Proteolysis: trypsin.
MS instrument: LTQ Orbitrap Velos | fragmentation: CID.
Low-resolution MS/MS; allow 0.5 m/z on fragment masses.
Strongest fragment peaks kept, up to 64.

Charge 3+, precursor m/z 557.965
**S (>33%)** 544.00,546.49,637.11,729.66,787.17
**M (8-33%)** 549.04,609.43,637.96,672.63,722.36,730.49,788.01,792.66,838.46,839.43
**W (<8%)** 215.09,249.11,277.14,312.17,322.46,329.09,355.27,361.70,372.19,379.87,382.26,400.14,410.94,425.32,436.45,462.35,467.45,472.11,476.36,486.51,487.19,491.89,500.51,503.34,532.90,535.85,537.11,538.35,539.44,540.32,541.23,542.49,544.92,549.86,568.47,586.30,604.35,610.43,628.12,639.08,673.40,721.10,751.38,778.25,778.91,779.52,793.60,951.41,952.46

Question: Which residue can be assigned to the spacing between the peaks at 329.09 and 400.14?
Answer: It works out to 71.05, which fits alanine (A) (residue mass 71.04).

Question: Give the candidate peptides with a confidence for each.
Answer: VDNAWSQIDVQLKR
How sure: 0.99

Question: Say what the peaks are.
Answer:
544.00: y9^2+
637.11: y10^2+
672.63: y11^2+
729.66: y12^2+
787.17: y13^2+
215.09: b2
329.09: b3
400.14: b4
586.30: b5

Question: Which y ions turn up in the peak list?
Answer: y9, y10, y11, y12 and y13.

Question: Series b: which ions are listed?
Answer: b2, b3, b4 and b5.

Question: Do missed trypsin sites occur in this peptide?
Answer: Missed cleavages: 1; C-terminal to K13.

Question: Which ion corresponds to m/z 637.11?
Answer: Identity of m/z 637.11: y10^2+ - the last 10 residues (WSQIDVQLKR), charge 2+.